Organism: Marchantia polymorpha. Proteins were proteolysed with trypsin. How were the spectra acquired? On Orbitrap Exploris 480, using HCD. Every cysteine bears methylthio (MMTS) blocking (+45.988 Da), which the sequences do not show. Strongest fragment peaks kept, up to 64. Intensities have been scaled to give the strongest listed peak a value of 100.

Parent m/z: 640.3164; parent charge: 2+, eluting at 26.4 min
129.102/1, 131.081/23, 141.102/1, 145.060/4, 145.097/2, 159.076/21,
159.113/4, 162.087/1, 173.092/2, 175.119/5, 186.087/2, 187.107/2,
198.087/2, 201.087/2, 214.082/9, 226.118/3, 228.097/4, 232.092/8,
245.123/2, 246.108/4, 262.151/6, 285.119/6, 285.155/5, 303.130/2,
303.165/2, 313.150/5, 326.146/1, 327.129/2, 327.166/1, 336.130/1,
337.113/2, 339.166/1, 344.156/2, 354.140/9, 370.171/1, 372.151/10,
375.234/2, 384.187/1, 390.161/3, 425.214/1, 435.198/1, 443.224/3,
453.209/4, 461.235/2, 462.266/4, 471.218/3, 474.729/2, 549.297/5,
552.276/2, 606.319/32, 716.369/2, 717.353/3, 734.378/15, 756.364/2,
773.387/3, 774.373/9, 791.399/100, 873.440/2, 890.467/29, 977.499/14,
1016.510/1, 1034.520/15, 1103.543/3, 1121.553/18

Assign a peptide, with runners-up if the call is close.
SASGSVGQGSSISR
How sure: very high
Lower-ranked matches: none

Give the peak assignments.
- 175.119: y1
- 262.151: y2
- 375.234: y3
- 462.266: y4
- 549.297: y5
- 606.319: y6
- 734.378: y7
- 791.399: y8
- 890.467: y9
- 977.499: y10
- 1034.520: y11
- 1121.553: y12
- 159.076: b2
- 246.108: b3
- 303.130: b4
- 390.161: b5
- 245.123: y2-NH3
- 716.369: y7-H2O
- 717.353: y7-NH3
- 773.387: y8-H2O
- 774.373: y8-NH3
- 873.440: y9-NH3
- 1016.510: y11-H2O
- 1103.543: y12-H2O
- 552.276: y12-H2O²⁺
- 228.097: b3-H2O
- 285.119: b4-H2O
- 372.151: b5-H2O
- 471.218: b6-H2O
- 131.081: a2
- 145.060: int(SG)
- 159.113: int(SV-CO)
- 186.087: int(GQ)
- 187.107: int(SV)
- 214.082: int(SGS-H2O)
- 232.092: int(SGS)
- 285.155: int(VGQ)

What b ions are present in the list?
b2, b3, b4 and b5.

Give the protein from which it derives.
ABC transporter domain-containing protein (AXG93_473s1180, A0A176W2H0), residues 839 to 852.